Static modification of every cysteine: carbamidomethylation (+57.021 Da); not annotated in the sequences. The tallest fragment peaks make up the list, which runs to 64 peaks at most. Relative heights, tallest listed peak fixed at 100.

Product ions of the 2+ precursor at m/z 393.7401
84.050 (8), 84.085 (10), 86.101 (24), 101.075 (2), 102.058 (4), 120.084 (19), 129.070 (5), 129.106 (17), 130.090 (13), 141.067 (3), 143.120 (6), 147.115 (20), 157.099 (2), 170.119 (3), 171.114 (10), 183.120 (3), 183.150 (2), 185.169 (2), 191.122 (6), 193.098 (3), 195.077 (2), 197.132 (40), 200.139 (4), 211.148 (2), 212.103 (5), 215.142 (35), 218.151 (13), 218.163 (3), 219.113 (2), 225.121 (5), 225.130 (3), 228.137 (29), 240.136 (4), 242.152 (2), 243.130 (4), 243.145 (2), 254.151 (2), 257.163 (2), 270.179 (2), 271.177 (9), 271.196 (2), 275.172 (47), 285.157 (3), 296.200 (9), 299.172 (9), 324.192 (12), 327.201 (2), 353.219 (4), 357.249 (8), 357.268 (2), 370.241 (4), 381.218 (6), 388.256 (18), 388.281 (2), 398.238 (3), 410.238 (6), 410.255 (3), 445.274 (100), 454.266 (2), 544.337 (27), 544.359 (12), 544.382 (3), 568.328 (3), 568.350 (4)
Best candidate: ELVGLGAK
Confidence: 99%
Could also be: none close
Theoretical neutral mass: 785.4647 Da | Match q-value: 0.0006 | Source protein: Putative beta-lactamase HcpC (hcpC, O25728) | Location: 31-38 | Species: Helicobacter pylori | Neutral mass: 785.466 Da | Order not shown by the fragments: E1-L2
Explained peaks:
  445.274 y5
  275.172 y3
  215.142 a2
  544.337 y6
  147.115 y1
  388.256 y4
  218.151 y2
  324.192 b3-18
  171.114 GL internal
  299.172 GLGA internal
  381.218 b4-18
  225.121 b2-18
  243.130 b2
  200.139 y2-18
  242.152 LGA internal
  327.201 VGLG internal
  270.179 LVG internal
  257.163 y3-18

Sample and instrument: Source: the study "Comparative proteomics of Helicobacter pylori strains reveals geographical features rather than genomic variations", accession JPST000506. Recorded for this sample: organism: Helicobacter pylori. The enzyme used for digestion was trypsin.